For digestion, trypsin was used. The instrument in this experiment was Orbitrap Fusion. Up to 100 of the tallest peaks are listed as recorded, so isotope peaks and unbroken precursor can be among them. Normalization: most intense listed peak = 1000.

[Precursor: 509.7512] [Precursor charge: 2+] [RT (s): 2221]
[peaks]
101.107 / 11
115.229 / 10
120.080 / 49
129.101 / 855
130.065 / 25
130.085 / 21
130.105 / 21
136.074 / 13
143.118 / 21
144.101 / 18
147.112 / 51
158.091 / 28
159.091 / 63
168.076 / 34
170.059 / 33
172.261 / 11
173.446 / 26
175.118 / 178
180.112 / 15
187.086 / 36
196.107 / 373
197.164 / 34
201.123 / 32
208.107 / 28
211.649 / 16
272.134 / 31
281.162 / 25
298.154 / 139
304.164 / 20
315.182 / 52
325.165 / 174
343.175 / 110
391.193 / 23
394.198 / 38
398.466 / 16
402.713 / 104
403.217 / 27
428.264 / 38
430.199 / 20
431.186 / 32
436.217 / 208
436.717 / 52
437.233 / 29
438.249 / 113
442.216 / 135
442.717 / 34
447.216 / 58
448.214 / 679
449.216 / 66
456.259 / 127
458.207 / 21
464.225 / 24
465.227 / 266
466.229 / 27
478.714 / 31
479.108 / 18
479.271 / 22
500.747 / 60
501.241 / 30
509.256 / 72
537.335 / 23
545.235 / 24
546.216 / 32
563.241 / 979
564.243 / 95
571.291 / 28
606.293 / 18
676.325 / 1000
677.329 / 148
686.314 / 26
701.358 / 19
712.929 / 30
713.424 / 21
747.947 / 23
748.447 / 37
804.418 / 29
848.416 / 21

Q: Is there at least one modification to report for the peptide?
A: Yes, this peptide carries formylation on the N-terminus.

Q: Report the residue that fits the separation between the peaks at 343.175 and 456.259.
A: The residue matching the gap of 113.084 is leucine or isoleucine (L/I), residue mass 113.084.

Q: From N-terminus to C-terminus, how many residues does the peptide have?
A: 8 residues long.

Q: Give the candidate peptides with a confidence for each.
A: [+27.9949]-WKIDGSER (highly likely)

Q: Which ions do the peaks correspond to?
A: 101.107 is immonium K | 158.091 is y1-NH3 | 159.091 is immonium W | 175.118 is y1 | 187.086 is a1 | 304.164 is y2 | 315.182 is a2 | 325.165 is b2-H2O | 343.175 is b2 | 391.193 is y3 | 394.198 is y7-NH3++ | 402.713 is y7++ | 403.217 is y7++ iso1 | 428.264 is a3 | 430.199 is y4-H2O | 431.186 is y4-NH3 | 438.249 is b3-H2O | 448.214 is y4 | 449.216 is y4 iso1 | 456.259 is b3 | 500.747 is prec-H2O++ | 501.241 is prec-NH3++ | 545.235 is y5-H2O | 546.216 is y5-NH3 | 563.241 is y5 | 564.243 is y5 iso1 | 571.291 is b4 | 676.325 is y6 | 677.329 is y6 iso1 | 804.418 is y7

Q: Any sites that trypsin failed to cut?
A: 1, namely after K2.

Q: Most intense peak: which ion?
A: m/z: 676.325 | Ion: y6 | Description: the last 6 residues (IDGSER), charge 1+

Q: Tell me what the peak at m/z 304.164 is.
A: m/z 304.164 is identified as y2, representing the last 2 residues (ER), charge 1+.